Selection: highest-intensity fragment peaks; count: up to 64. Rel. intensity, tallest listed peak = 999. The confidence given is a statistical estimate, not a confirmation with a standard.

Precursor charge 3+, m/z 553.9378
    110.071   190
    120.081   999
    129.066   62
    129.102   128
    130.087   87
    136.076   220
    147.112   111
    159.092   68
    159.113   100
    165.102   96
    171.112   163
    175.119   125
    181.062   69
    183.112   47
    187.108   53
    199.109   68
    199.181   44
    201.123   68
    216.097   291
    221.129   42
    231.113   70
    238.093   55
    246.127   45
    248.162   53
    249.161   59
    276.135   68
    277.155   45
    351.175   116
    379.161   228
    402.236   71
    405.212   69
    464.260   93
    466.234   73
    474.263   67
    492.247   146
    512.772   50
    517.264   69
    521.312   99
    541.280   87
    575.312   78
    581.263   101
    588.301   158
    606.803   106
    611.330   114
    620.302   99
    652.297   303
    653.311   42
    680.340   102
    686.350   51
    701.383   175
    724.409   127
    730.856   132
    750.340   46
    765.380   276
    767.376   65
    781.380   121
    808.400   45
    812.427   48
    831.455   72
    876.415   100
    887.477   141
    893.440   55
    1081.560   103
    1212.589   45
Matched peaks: {"immonium F": 120.081, "y1-H2O+": 129.102, "y1-NH3+": 130.087, "immonium Y": 136.076, "y1+": 147.112, "b2+": 216.097, "y2+": 248.162, "int YL-CO": 249.161, "int QF": 276.135, "int YL": 277.155, "b3+": 379.161, "y4-CH4SO+": 402.236, "int QYL": 405.212, "y4+": 466.234, "b4+": 492.247, "y5-CH4SO+": 517.264, "y5+": 581.263, "y6-CH4SO+": 588.301, "b5+": 620.302, "y6+": 652.297, "y7-CH4SO+": 701.383, "b6-NH3+": 750.340, "y7+": 765.380, "b6+": 767.376, "y8-NH3+": 876.415, "y8+": 893.440}
Likeliest peptide: SQYLQFQLADM(ox)ATK 99%
PTMs: oxidation on M11; Chemical formula: C73H114N18O24S; Bonds covered: 11 of 13; Organism: Mus musculus; Neutral mass: 1658.792 Da; Order not shown by the fragments: S1-Q2, M11-A12

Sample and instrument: Species listed for the study: Homo sapiens and Mus musculus. Conditions of this sample: strain: C57BL/6; material: cerebellum; genotype: Sacs knockout; extract: whole tissue lysate (8 M urea); method: Orbitrap Exploris 480. The proteins had been digested by trypsin. Ion dissociation was performed by HCD.